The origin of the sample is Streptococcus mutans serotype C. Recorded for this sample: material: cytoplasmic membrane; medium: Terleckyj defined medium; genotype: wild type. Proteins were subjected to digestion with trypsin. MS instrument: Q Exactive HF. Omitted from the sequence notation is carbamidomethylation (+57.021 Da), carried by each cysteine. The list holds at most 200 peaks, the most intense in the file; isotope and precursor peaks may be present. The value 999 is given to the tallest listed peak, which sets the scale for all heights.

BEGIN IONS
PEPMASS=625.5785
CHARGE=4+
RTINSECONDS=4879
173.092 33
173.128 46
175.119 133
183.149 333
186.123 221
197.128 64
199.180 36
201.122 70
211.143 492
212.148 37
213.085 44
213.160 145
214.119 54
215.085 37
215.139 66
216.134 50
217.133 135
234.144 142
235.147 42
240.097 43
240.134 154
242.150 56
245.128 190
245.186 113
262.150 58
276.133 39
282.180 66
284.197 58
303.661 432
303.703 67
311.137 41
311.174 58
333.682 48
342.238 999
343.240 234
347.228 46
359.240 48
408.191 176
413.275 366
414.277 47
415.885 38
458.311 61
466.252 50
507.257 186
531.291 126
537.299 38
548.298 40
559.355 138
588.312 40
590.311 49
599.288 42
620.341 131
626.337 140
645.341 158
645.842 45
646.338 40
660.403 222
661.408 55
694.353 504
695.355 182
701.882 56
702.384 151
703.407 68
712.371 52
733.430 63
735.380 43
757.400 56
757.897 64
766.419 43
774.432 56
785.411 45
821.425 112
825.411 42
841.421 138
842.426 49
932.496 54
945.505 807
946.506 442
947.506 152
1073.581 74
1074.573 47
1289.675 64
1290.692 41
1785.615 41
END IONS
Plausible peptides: {"TGKPFYFQQLSEKPDILCLSK": "almost certain, 99%"}
Chemical formula: C115H179N27O33S; Error: -1.2 ppm; Share of listed intensity explained: 39%; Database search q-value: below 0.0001; Species: Streptococcus mutans; Observed mass: 2498.285 Da
Peak labels: y2 +SK (234.144); y3 +L (347.228); y4 +C (507.257); y5 +L (620.341); y6 +I (733.430); y8 +PD (945.505); y9^2 +K (537.299); y11 +SE (1289.675); y11^2 (645.341); y12^2 +L (701.882); b5 (531.291); b6 +Y (694.353); b7 +F (841.421); y2-18 (216.134); y4-18^2 (245.128); y13-17^2 (757.400); y14-17^2 (821.425); internal PFY (408.191); internal PDILC (599.288); internal PDILCL (712.371); y2 iso1 (235.147); y11^2 iso1 (645.842); y11^2 iso2 (646.338); b6 iso1 (695.355); y13-17^2 iso1 (757.897); b7 iso1 (842.426); y8 iso1 (946.506); y8 iso2 (947.506)